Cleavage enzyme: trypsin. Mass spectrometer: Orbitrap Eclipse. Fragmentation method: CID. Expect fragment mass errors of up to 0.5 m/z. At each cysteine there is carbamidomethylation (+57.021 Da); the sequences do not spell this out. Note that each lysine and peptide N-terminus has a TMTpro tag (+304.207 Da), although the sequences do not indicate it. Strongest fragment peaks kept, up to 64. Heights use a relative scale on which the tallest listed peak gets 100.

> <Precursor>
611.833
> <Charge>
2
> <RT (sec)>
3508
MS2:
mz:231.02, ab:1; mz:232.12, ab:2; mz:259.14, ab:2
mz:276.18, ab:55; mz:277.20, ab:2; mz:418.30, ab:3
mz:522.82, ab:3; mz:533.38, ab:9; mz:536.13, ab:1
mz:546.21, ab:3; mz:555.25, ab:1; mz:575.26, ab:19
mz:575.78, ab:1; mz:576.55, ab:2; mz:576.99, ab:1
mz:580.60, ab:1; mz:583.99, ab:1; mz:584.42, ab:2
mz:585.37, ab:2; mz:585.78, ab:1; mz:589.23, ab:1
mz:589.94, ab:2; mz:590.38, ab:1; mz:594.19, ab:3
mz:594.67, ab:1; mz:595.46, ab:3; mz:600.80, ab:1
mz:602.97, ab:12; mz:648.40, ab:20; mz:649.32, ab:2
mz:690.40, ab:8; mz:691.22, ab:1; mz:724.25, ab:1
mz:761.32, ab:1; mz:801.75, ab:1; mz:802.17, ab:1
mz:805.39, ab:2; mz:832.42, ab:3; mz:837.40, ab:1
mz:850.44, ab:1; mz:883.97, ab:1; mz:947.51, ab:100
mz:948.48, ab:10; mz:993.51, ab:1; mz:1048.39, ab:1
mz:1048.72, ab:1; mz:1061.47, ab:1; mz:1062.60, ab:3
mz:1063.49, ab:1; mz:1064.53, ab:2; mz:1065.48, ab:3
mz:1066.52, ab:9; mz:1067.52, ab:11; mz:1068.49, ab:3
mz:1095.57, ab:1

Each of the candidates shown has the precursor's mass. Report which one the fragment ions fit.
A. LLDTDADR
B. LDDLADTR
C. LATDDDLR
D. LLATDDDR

Answer: B
Matched b and y ion counts: 4 for A, 12 for B, 5 for C and 3 for D.

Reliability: 0.99
Peak annotations: 276.18 (y(2)); 232.12 (y(4)^2+); 575.26 (y(5)); 690.40 (y(6)); 805.39 (y(7)); 418.30 (b(1)); 533.38 (b(2)); 648.40 (b(3)); 832.42 (b(5)); 947.51 (b(6)); 602.97 (p-H2O^2+); 649.32 (b(3) isotope); 691.22 (y(6) isotope); 948.48 (b(6) isotope)